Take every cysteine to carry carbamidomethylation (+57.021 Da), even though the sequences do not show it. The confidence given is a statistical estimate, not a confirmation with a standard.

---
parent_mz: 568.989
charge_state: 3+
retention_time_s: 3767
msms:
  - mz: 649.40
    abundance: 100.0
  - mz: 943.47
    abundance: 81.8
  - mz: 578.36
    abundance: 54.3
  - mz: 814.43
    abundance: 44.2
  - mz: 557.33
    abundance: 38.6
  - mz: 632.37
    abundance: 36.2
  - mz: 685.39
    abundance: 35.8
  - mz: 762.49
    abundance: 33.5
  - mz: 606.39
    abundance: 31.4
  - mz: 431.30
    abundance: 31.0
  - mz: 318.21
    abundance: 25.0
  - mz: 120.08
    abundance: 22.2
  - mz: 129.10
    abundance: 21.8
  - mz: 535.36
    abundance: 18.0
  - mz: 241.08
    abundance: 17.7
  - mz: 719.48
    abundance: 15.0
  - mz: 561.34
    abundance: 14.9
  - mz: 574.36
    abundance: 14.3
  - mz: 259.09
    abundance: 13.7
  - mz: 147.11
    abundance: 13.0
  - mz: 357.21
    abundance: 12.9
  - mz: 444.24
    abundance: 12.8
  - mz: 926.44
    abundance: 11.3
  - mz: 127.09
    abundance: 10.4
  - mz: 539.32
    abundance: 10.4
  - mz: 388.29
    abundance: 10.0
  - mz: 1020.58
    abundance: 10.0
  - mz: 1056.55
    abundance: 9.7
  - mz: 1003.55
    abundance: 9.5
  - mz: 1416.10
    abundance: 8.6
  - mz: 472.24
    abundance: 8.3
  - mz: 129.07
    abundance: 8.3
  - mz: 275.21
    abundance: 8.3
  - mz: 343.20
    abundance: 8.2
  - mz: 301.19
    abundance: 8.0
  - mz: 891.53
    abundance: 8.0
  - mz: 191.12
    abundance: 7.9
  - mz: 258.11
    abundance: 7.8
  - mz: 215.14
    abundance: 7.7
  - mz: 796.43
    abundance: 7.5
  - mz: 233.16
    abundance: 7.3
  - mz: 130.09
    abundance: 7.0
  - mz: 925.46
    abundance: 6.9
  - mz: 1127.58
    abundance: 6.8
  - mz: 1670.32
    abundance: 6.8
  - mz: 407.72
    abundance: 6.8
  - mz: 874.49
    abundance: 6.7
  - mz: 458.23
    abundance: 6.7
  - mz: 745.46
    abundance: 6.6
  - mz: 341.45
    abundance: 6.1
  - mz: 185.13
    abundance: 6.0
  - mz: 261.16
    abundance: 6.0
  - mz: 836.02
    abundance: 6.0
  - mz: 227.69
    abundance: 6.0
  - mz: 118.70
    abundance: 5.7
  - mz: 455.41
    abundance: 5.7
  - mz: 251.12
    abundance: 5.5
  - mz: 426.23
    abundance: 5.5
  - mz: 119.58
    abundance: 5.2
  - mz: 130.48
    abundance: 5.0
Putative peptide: KVESLQEEIAFLK(+43.01)K
Certainty: fairly high
Mods: carbamylation on K13
Cleavages seen: 11 of 13
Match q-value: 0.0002
Protein: Vimentin (VIM, P08670)
Species: Homo sapiens
Precursor neutral mass: 1703.945 Da
Residues whose order the peaks leave open: K1-E3
Ion assignments:
  120.08 Imm-F
  129.10 y1-H2O
  130.09 y1-NH3
  147.11 y1
  185.13 IA internal
  233.16 FL-CO internal
  241.08 EE-H2O internal
  258.11 QE internal
  259.09 EE internal
  261.16 FL internal
  301.19 y2-NH3
  318.21 y2
  343.20 b6++
  357.21 b3
  407.72 b7++
  426.23 b4-H2O
  431.30 y3
  444.24 b4
  472.24 b8++
  539.32 b5-H2O
  557.33 b5
  561.34 y4-NH3
  578.36 y4
  632.37 y5-NH3
  649.40 y5
  685.39 b6
  745.46 y6-NH3
  762.49 y6
  796.43 b7-H2O
  814.43 b7
  891.53 y7
  925.46 b8-H2O
  926.44 b8-NH3
  943.47 b8
  1003.55 y8-NH3
  1020.58 y8
  1056.55 b9
  1127.58 b10

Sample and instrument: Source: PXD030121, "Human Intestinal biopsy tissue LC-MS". The specimen is from Homo sapiens. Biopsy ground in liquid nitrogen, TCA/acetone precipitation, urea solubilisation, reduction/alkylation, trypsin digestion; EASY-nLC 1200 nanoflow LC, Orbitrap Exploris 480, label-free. Sample details: material: colon biopsy tissue; clinical group: severe ulcerative colitis; treatment: none (no infliximab history). Digested with trypsin. Run on Orbitrap Exploris 480, fragmented with HCD.